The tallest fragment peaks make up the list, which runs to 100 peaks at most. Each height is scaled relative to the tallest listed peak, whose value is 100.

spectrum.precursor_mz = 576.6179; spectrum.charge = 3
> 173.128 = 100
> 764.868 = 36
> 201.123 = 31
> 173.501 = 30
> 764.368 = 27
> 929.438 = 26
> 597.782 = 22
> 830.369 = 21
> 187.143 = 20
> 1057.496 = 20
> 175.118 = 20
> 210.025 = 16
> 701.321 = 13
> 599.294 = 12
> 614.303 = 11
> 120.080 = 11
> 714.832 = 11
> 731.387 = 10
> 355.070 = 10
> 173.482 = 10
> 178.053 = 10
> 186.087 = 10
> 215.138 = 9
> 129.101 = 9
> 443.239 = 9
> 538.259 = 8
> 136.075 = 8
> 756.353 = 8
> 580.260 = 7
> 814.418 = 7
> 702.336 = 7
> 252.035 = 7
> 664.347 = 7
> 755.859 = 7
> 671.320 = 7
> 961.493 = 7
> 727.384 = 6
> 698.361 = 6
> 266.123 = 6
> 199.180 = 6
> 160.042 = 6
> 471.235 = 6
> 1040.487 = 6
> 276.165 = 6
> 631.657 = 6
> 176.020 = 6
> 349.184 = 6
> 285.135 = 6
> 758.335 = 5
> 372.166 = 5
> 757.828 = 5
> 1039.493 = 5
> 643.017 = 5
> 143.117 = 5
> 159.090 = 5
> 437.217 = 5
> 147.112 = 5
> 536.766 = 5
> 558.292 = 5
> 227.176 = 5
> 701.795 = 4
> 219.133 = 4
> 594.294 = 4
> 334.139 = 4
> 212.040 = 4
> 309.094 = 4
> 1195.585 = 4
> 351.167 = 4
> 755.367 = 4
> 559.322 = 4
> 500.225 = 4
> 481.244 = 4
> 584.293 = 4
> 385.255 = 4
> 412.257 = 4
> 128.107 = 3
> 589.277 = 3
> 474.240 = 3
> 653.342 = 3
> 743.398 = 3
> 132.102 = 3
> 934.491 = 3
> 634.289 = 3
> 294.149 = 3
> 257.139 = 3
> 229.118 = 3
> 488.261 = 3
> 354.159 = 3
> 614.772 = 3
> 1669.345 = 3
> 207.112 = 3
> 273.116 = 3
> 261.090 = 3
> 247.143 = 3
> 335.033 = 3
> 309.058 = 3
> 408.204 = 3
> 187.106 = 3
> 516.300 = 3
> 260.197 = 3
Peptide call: TVVSFHQVEYTFDR (confidence 0.99)
Modifications: none
Precursor mass error: +0.2 ppm
Backbone bonds with an ion: 11 of 13
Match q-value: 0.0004
From protein: Tumor necrosis factor alpha-induced protein 8 (Tnfaip8, Q921Z5)
Location: 112-125
Organism: Mus musculus
Assignments:
120.080: Imm-F
136.075: Imm-Y
173.128: a2
175.118: y1
201.123: b2
229.118: VE internal
257.139: FH-CO internal
266.123: HQ internal
273.116: y2-NH3
285.135: FH internal
351.167: y5^2
354.159: SFH-H2O internal
372.166: SFH internal
437.217: y3
471.235: VSFH internal
500.225: SFHQ internal
538.259: y4
589.277: y9-NH3^2
597.782: y9^2
653.342: b6-H2O
671.320: y10^2
701.321: y5
714.832: y11^2
755.367: y12-H2O^2
755.859: y12-NH3^2
764.368: y12^2
764.868: y12^2 M+1
830.369: y6
929.438: y7
1039.493: y8-H2O
1040.487: y8-H2O M+1
1057.496: y8

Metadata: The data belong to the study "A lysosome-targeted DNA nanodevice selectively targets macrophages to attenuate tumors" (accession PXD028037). Taxon: Mus musculus. Protein digestion was performed with trypsin. These are HCD spectra acquired on Orbitrap Fusion Lumos.